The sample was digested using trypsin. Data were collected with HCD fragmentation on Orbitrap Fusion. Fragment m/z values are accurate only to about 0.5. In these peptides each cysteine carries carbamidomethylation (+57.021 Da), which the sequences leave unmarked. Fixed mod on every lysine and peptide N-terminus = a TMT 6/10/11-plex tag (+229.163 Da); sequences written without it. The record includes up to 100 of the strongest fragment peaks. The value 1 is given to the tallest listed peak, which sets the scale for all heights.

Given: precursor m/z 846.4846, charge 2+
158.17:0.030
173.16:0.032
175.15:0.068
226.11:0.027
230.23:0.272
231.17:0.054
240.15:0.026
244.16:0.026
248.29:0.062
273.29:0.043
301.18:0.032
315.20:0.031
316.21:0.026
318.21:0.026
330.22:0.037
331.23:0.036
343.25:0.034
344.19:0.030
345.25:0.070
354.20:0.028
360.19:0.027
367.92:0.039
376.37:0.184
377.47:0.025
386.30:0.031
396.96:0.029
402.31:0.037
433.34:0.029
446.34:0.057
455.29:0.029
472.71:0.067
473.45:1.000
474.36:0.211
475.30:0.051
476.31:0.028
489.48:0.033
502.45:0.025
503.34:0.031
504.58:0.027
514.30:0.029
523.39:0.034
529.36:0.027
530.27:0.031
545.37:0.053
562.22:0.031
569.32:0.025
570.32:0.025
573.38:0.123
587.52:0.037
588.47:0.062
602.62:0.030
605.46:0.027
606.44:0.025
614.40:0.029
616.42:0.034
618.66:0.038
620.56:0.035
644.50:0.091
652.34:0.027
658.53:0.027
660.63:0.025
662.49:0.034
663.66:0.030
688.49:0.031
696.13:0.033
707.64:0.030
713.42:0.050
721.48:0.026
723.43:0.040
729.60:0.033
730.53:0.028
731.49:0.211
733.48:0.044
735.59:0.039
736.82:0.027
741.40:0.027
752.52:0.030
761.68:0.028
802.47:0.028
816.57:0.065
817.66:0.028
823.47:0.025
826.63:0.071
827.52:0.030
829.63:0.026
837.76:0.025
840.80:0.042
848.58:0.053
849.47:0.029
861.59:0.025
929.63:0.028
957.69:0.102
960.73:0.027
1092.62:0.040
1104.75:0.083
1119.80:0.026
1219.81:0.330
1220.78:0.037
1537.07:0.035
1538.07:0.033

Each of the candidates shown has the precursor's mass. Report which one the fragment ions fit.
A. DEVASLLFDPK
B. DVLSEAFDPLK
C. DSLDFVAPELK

Answer A: DEVASLLFDPK. The b and y ion matches total 13 for A, 5 for B and 6 for C.

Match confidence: secure
Peaks accounted for: 345.25 b1; 376.37 y1; 377.47 y1 isotope; 446.34 a2; 473.45 y2; 474.36 b2; 475.30 b2 isotope; 545.37 a3; 573.38 b3; 588.47 y3; 616.42 a4; 644.50 b4; 713.42 b5-H2O; 731.49 b5; 735.59 y4; 816.57 a6; 826.63 b6-H2O; 827.52 b6-H2O isotope; 848.58 y5; 849.47 y5 isotope; 929.63 a7; 957.69 b7; 1104.75 b8; 1119.80 y8; 1219.81 b9; 1220.78 b9 isotope